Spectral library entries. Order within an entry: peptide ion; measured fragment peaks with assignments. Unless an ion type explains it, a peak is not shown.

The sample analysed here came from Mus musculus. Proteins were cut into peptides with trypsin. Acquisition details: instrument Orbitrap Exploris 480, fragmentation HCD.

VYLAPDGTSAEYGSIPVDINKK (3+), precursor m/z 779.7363
[
mass:813.481; ab:100.0; label:y(7)
mass:263.139; ab:82.7; label:b(2)
mass:235.145; ab:79.0; label:a(2)
mass:946.477; ab:60.1; label:y(18)++ isotope
mass:945.974; ab:40.9; label:y(18)++
mass:376.224; ab:40.5; label:b(3)
mass:1070.620; ab:26.0; label:y(10)
mass:1233.683; ab:17.1; label:y(11)
mass:981.493; ab:15.4; label:y(19)++
mass:389.253; ab:15.3; label:y(3)
mass:1362.737; ab:13.2; label:y(12)
mass:1013.609; ab:12.8; label:y(9)
mass:617.365; ab:11.0; label:y(5)
mass:502.337; ab:10.2; label:y(4)
mass:277.154; ab:9.7; label:YL internal
mass:1433.740; ab:9.4; label:y(13)
mass:667.374; ab:8.5; label:PVDINK internal
mass:904.433; ab:7.8; label:b(9)
]
Probability correct: 0.99